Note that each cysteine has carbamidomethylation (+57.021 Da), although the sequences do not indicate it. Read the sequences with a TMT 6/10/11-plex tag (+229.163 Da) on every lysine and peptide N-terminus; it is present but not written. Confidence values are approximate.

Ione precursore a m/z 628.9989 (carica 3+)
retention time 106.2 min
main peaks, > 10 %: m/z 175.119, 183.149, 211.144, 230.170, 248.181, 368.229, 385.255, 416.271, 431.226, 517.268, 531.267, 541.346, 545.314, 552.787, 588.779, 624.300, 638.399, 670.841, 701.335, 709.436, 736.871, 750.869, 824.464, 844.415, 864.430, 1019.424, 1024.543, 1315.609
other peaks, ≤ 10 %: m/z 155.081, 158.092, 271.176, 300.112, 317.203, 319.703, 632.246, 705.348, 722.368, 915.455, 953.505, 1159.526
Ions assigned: 588.779 b8(2+); 709.436 y7; 701.335 b11(2+); 175.119 y1; 638.399 y6; 545.314 b3; 368.229 y3-NH3; 230.170 whole tag; 750.869 b12(2+); 385.255 y3; 670.841 y12(2+); 183.149 int. PL-CO; 824.464 y8; 541.346 y5; 431.226 b5(2+); 416.271 b2; 624.300 b9(2+); 1024.543 y10; 844.415 b5-NH3; 531.267 b7(2+); 211.144 int. PL; 317.203 b1; 1159.526 b8-NH3; 158.092 y1-NH3; 155.081 int. PG; 705.348 b4; 953.505 y9; 271.176 y5(2+); 915.455 b6-NH3; 319.703 y6(2+)
Best match: SVECRAEDAPGVPLR - 99%
PTMs: only the fixed ones | Formula: C76[13C]4H134N23[15N]O26S | Calculated monoisotopic mass: 1883.9726 Da | Intensity explained: 80% | Cleavages seen: 13 of 14 | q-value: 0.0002 | Source protein: Mucin-5AC (MUC5AC, P98088) | Organism: Homo sapiens | Measured neutral mass: 1883.975 Da | Order not shown by the fragments: P13-L14

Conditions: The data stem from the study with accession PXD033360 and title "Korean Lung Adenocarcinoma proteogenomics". The analysed material came from Homo sapiens. The sample: material: lung tissue; clinical group: never-smoker lung adenocarcinoma without EGFR or ALK alteration; extract: tryptic peptides, high-pH reversed-phase fraction, global proteome; fraction: 19. The protease used was trypsin. Acquisition: HCD on Q Exactive.